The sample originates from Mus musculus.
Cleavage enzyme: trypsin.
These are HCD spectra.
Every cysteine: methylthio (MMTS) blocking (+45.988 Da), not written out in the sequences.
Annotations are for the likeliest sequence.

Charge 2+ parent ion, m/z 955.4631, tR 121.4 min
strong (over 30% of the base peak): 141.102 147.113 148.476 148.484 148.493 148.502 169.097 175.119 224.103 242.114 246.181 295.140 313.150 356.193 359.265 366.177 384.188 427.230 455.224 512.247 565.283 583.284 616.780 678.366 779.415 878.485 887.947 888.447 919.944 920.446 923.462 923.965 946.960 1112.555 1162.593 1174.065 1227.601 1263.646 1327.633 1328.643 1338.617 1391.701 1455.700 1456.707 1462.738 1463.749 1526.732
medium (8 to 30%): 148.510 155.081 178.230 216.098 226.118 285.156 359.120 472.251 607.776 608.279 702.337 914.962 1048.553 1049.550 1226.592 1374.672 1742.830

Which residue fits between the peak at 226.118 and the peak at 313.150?
Taking the difference yields 87.032, in agreement with serine (S), residue mass 87.032.

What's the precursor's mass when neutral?
Neutral mass: 1908.912 Da; formula: (m/z − 1.00728) × 2.

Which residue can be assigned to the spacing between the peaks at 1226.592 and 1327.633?
The gap is 101.041, which matches threonine (T), residue mass 101.048.

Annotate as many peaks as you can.
147.113 → y1
246.181 → y2
359.265 → y3
565.283 → y5
678.366 → y6
779.415 → y7
878.485 → y8
1112.555 → y10
1226.592 → y11
1327.633 → y12
1455.700 → y13
1526.732 → y14
919.944 → y18 2+
169.097 → b2
226.118 → b3
313.150 → b4
384.188 → b5
455.224 → b6
583.284 → b7
1048.553 → y10-CH4SO
1162.593 → y11-CH4SO
1263.646 → y12-CH4SO
1391.701 → y13-CH4SO
1462.738 → y14-CH4SO
887.947 → y18-CH4SO 2+
295.140 → b4-H2O
366.177 → b5-H2O
141.102 → a2
285.156 → a4
356.193 → a5
427.230 → a6
923.462 → prec-CH4SO 2+
155.081 → int(PG)
216.098 → int(TN)
224.103 → int(PGS-H2O)
242.114 → int(PGS)
512.247 → int(PGSAAQ)
888.447 → y18-CH4SO 2+ 13C
920.446 → y18 2+ 13C
923.965 → prec-CH4SO 2+ 13C
1049.550 → y10-CH4SO 13C
1227.601 → y11 13C
1328.643 → y12 13C
1456.707 → y13 13C
1463.749 → y14-CH4SO 13C

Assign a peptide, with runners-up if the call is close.
APGSAAQTNSM(ox)VTLGCLVK (0.99)

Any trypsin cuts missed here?
No site was missed.